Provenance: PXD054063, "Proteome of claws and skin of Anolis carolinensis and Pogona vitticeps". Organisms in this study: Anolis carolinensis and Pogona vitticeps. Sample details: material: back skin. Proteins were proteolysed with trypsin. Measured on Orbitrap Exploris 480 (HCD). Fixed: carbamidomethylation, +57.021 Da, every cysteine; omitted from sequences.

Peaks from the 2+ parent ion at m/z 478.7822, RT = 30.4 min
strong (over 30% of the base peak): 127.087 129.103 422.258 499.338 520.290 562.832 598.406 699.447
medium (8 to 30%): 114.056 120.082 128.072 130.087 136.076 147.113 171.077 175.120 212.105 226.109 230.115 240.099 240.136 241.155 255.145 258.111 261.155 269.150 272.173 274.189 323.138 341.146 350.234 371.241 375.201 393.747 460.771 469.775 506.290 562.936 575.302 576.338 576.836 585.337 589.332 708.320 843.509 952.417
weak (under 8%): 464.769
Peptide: [Acetyl]-AGSTVKVPR [near certain, 99%]
Modifications: acetylation on the N-terminus
Cleavages seen: 8 of 8
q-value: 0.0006
Marked peaks: 499.338 = y4; 598.406 = y5; 422.258 = y8++; 341.146 = b4-H2O; 171.077 = b2; 843.509 = y8; 469.775 = p-H2O++; 114.056 = b1; 371.241 = y3; 175.120 = y1; 272.173 = y2; 350.234 = y6++; 258.111 = b3; 230.115 = a3; 240.099 = b3-H2O; 393.747 = y7++; 255.145 = y2-NH3